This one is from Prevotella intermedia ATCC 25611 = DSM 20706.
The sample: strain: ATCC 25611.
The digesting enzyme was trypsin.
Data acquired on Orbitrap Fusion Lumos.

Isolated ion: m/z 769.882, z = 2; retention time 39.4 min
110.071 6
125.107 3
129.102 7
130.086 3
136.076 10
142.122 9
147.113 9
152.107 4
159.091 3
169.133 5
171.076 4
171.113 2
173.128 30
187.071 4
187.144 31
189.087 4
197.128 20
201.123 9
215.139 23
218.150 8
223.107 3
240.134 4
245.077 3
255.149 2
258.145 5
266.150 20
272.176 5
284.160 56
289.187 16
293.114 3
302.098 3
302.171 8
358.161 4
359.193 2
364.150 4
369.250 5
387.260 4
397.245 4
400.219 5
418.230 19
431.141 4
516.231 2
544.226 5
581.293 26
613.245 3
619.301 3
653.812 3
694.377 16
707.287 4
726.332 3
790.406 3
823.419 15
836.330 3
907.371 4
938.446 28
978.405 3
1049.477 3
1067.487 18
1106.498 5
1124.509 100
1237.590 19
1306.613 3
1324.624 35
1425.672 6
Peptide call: LTSLGEDELYEAAK - secure
Chemical formula: C67H107N15O26
Calculated monoisotopic mass: 1537.7512 Da
Share of listed intensity explained: 81%
From protein: Pyridoxal 5'-phosphate synthase subunit PdxS (pdxS, A0A0S3UJQ7)
Residues whose order the peaks leave open: none
Assignments: 147.113 (y1), 218.150 (y2), 289.187 (y3), 418.230 (y4), 581.293 (y5), 694.377 (y6), 823.419 (y7), 938.446 (y8), 1067.487 (y9), 1124.509 (y10), 1237.590 (y11), 619.301 (y11++), 1324.624 (y12), 1425.672 (y13), 215.139 (b2), 302.171 (b3), 129.102 (y1-H2O), 130.086 (y1-NH3), 201.123 (y2-NH3), 400.219 (y4-H2O), 1049.477 (y9-H2O), 1106.498 (y10-H2O), 1306.613 (y12-H2O), 653.812 (y12-H2O++), 197.128 (b2-H2O), 284.160 (b3-H2O), 397.245 (b4-H2O), 187.144 (a2), 171.076 (internal TS-H2O), 171.113 (internal LG), 187.071 (internal GE), 189.087 (internal TS), 240.134 (internal SLG-H2O), 245.077 (internal ED), 258.145 (internal SLG), 293.114 (internal YE), 302.098 (internal GED), 358.161 (internal DEL), 359.193 (internal TSLG), 364.150 (internal YEA), 431.141 (internal GEDE), 136.076 (imm. Y)